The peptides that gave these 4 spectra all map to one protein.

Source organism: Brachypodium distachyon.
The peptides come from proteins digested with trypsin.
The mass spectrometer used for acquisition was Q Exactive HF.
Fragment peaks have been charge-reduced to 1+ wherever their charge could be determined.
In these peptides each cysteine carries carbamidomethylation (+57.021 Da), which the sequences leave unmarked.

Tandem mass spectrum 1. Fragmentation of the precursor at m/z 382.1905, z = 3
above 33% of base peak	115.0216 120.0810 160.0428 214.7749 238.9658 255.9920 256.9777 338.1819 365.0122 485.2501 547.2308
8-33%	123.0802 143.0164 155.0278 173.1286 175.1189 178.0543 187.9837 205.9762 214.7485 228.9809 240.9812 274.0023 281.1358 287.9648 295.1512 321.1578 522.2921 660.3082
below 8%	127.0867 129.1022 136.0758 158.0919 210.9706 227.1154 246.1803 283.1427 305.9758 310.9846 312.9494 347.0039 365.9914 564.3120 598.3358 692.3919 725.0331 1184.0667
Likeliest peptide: SRMGDLFYR - confident
Labelled peaks:
120.0810	Imm-F
136.0758	Imm-Y
158.0919	y1-NH3
175.1189	y1
227.1154	b2-NH3
321.1578	y2-NH3
338.1819	y2
485.2501	y3
547.2308	b5
598.3358	y4
660.3082	b6

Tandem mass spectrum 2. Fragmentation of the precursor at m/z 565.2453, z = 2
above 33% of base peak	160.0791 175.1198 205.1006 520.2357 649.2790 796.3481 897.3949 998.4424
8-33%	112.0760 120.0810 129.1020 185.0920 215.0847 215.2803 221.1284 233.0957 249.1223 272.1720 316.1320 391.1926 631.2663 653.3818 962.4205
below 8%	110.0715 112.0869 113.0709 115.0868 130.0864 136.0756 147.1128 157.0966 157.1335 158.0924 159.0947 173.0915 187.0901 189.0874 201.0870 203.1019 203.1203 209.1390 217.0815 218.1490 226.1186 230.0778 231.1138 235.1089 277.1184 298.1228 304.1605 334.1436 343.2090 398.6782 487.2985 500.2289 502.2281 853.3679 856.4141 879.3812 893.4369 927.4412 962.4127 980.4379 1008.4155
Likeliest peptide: MTTFEESER - confident
Labelled peaks:
112.0869	Imm-R-NH3
120.0810	Imm-F
158.0924	y1-NH3
175.1198	y1
185.0920	internal TT-H2O
189.0874	internal ES-CO
203.1019	internal TT
205.1006	a2
215.0847	b2-H2O
217.0815	internal ES
221.1284	internal TF-CO
231.1138	internal TF-H2O
233.0957	b2
249.1223	internal TF
277.1184	internal FE
304.1605	y2
316.1320	b3-H2O
334.1436	b3
391.1926	y3
398.6782	y6++
502.2281	y4-H2O
520.2357	y4
631.2663	y5-H2O
649.2790	y5
796.3481	y6
879.3812	y7-H2O
897.3949	y7
980.4379	y8-H2O
998.4424	y8

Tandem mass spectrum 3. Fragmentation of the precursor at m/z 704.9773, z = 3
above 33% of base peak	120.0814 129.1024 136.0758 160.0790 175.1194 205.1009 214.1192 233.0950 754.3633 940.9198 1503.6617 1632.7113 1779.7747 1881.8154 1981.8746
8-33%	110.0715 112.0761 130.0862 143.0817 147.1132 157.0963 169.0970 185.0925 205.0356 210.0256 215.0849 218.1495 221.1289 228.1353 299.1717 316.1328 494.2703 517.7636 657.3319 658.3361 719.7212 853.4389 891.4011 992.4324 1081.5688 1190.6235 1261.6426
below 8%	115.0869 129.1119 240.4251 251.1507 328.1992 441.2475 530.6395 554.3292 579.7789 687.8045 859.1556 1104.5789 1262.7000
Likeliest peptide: MTTFEESERESEYGYVR - confident
Labelled peaks:
120.0814	Imm-F
129.1119	Imm-R
136.0758	Imm-Y
175.1194	y1
205.1009	a2
215.0849	b2-H2O
233.0950	b2
316.1328	b3-H2O
494.2703	y4
579.7789	y9++
657.3319	y5
940.9198	y15++
1503.6617	y12
1632.7113	y13
1779.7747	y14
1981.8746	y16

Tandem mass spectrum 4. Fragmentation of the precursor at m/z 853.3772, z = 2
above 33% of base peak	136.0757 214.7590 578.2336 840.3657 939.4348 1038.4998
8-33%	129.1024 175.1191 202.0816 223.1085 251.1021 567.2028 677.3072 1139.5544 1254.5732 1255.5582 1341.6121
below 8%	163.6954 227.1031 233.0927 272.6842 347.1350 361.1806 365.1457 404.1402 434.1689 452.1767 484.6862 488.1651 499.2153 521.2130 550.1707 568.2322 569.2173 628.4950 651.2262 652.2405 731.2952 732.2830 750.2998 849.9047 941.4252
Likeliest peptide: YSNSDTVVYVGCGER - confident
Labelled peaks:
136.0757	Imm-Y
175.1191	y1
202.0816	internal SN
223.1085	a2
233.0927	b2-H2O
251.1021	b2
347.1350	b3-H2O
361.1806	y3
365.1457	b3
404.1402	internal SNSD
434.1689	b4-H2O
452.1767	b4
521.2130	y4
550.1707	b5-NH3
567.2028	b5
578.2336	y5
651.2262	b6-NH3
677.3072	y6
750.2998	b7-NH3
840.3657	y7
939.4348	y8
1038.4998	y9
1139.5544	y10
1254.5732	y11
1341.6121	y12

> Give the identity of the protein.
V-type proton ATPase catalytic subunit A (LOC100842214, I1GVU2).

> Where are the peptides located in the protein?
MTTFEESER (7-15), MTTFEESERESEYGYVR (7-23), YSNSDTVVYVGCGER (266-280), SRMGDLFYR (574-582).

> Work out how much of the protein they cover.
Coverage = 41/621 residues = 7%.